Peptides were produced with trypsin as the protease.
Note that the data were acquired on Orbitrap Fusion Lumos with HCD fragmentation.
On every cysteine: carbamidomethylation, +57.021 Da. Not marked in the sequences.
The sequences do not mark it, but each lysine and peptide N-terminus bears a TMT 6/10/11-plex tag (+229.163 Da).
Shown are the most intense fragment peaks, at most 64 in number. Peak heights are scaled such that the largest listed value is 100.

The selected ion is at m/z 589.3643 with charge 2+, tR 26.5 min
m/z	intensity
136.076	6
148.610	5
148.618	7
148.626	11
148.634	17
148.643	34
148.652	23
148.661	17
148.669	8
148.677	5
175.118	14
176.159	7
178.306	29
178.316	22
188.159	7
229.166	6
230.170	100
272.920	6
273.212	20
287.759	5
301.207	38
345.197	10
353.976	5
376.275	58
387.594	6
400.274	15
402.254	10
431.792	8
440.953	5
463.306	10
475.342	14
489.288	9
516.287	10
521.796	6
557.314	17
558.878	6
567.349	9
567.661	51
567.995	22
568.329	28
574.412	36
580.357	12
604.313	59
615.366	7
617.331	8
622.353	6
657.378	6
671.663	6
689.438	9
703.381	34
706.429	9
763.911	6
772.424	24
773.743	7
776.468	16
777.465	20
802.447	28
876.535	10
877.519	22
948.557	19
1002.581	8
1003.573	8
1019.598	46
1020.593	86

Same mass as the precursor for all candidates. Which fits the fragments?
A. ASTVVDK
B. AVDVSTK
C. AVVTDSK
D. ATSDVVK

D fits best. A count of matched b and y ions gives 6 for A, 5 for B, 6 for C and 12 for D.

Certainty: near certain
Matched peaks: 376.275 (y1) | 475.342 (y2) | 574.412 (y3) | 689.438 (y4) | 776.468 (y5) | 877.519 (y6) | 301.207 (b1) | 402.254 (b2) | 489.288 (b3) | 604.313 (b4) | 703.381 (b5) | 802.447 (b6) | 273.212 (a1) | 580.357 (precursor-H2O++) | 230.170 (intact tag)
Apparently also in the isolation window: AVAGSVSK [z=2] - 400.274 (b2) | 463.306 (y2) | 615.366 (b5) | 706.429 (y5) | 777.465 (y6) | 876.535 (y7)